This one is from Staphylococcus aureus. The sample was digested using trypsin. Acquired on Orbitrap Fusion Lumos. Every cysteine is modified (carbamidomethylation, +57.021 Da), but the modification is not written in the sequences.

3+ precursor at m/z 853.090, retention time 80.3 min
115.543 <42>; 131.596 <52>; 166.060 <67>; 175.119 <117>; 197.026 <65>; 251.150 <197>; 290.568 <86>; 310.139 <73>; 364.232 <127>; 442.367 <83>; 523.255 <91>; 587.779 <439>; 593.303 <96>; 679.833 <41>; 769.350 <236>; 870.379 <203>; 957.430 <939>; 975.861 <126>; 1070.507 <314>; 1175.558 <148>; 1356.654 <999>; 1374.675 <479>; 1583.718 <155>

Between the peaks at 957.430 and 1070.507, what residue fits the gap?
The spacing of 113.077 matches leucine or isoleucine (L/I), whose residue mass is 113.084.

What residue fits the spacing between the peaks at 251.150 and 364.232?
Taking the difference yields 113.082, in agreement with leucine or isoleucine (L/I), residue mass 113.084.

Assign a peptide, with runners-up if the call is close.
LHLNDLHDSEISLISTSGTFSDR
Posterior probability: 99%

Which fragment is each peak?
175.119 y1, 251.150 b2, 364.232 b3, 523.255 b9 2+, 587.779 b10 2+, 593.303 b5, 769.350 y7, 870.379 y8, 957.430 y9, 1070.507 y10, 1356.654 b12-H2O, 1374.675 b12

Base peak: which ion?
mz=1356.654; ion=b12-H2O; description=the first 12 residues (LHLNDLHDSEIS), charge 1+ after loss of water

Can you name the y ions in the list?
y1, y7, y8, y9 and y10.

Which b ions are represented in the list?
b2, b3, b5, b9, b10 and b12.